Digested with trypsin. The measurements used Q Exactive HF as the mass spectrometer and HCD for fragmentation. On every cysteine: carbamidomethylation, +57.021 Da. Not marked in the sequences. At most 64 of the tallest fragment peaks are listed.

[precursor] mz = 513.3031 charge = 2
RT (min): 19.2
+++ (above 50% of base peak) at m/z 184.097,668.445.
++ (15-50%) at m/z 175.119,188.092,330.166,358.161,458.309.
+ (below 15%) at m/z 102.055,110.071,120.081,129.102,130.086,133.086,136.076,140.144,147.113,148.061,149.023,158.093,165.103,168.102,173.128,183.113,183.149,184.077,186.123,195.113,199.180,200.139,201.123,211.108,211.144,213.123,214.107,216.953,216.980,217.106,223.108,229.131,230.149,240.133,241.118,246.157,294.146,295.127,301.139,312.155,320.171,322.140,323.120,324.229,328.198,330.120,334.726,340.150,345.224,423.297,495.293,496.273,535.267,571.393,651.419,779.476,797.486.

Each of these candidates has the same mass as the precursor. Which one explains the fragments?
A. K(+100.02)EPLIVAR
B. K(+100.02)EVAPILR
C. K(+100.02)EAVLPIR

A, that is, K(+100.02)EPLIVAR.

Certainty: near certain
Annotation: 102.06: immonium E, 158.09: y1-NH3, 175.12: y1, 183.15: int PL-CO, 201.12: a1, 211.14: int PL, 229.13: y2-NH3, 246.16: y2, 324.23: int PLI, 328.20: y3-NH3, 330.17: a2, 334.73: y6 2+, 340.15: b2-H2O, 345.22: y3, 358.16: b2, 423.30: int PLIV, 458.31: y4, 571.39: y5, 651.42: y6-NH3, 668.45: y6, 779.48: y7-H2O, 797.49: y7